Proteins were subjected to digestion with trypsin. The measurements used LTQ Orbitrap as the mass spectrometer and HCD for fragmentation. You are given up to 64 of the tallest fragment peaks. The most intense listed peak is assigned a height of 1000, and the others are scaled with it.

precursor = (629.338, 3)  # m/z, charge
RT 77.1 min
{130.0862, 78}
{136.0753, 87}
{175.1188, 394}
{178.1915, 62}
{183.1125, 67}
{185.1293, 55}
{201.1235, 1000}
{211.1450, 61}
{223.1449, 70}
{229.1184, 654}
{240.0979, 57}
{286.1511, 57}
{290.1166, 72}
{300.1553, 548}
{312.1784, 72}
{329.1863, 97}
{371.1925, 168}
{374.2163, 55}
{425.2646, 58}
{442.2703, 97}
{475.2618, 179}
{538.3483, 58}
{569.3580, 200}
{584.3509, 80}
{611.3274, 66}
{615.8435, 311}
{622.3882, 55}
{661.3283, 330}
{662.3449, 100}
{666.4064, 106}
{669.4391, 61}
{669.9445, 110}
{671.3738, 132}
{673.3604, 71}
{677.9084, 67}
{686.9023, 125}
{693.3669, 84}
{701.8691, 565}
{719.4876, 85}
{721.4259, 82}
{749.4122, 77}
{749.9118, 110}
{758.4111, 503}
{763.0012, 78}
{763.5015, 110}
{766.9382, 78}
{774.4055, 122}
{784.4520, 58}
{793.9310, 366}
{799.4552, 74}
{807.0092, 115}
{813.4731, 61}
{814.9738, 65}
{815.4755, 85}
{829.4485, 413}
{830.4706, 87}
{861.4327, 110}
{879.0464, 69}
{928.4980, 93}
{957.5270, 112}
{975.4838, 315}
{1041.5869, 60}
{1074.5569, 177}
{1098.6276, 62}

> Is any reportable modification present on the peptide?
Yes. On the peptide: dimethylation on K8.

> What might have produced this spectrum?
DLAALGDK[Dimethyl]VNSLGETAQR
Match probability: 0.90

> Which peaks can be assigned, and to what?
201.1235 -> a2; 229.1184 -> b2; 701.8691 -> y13(2+); 300.1553 -> b3; 758.4111 -> y14(2+); 829.4485 -> y16(2+); 175.1188 -> y1; 793.9310 -> y15(2+); 661.3283 -> y6; 975.4838 -> y9; 615.8435 -> y11(2+); 475.2618 -> y4; 1074.5569 -> y10; 371.1925 -> b4; 774.4055 -> y7; 749.9118 -> y14-H2O(2+) iso1; 749.4122 -> y14-H2O(2+); 673.3604 -> y12(2+); 286.1511 -> y2-NH3; 374.2163 -> y3; 185.1293 -> internal-LA